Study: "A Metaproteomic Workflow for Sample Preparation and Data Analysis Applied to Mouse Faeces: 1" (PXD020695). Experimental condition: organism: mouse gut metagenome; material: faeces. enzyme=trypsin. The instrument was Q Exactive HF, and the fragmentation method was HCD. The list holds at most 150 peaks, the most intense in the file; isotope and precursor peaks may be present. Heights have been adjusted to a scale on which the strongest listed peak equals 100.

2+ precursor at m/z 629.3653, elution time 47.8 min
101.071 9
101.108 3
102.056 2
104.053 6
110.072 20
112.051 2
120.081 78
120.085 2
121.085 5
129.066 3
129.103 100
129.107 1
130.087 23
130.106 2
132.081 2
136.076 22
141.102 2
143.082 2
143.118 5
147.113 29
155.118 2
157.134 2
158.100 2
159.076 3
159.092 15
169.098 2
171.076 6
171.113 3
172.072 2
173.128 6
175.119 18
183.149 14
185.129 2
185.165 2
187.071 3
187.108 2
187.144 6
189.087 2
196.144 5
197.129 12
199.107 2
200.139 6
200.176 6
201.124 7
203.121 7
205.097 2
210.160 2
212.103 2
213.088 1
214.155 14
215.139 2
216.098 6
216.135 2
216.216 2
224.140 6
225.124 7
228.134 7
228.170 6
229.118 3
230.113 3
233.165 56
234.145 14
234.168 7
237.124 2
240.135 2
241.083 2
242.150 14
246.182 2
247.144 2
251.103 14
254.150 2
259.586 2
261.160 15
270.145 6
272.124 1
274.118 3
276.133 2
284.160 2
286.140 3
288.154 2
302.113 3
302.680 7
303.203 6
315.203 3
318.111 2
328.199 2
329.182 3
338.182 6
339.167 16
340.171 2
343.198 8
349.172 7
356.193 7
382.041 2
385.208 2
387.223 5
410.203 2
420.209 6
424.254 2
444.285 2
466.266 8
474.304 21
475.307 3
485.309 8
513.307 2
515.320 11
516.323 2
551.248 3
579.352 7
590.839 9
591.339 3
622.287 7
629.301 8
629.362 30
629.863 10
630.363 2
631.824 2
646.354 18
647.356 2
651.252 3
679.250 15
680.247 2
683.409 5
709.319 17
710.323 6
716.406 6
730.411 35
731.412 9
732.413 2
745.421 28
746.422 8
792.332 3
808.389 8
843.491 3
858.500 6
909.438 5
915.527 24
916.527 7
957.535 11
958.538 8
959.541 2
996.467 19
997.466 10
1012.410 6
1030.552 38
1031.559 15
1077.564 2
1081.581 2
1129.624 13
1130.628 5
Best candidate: KVDGIVGDLSVR (confidence 99%)
Modifications: none | Bonds covered: 8 of 11 | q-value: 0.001 | Neutral mass: 1256.716 Da | Order not shown by the fragments: G7-D8, L9-V11
Fragment annotation:
175.119,y1
474.304,y4
646.354,y6
745.421,y7
858.500,y8
915.527,y9
1030.552,y10
1129.624,y11
228.170,b2
343.198,b3
513.307,b5
210.160,b2-H2O
101.108,a1
200.176,a2
315.203,a3
485.309,a5
629.362,parent++
475.307,y4 isotope
629.863,parent++ isotope
630.363,parent++ 2nd isotope
647.356,y6 isotope
746.422,y7 isotope
916.527,y9 isotope
1031.559,y10 isotope
1130.628,y11 isotope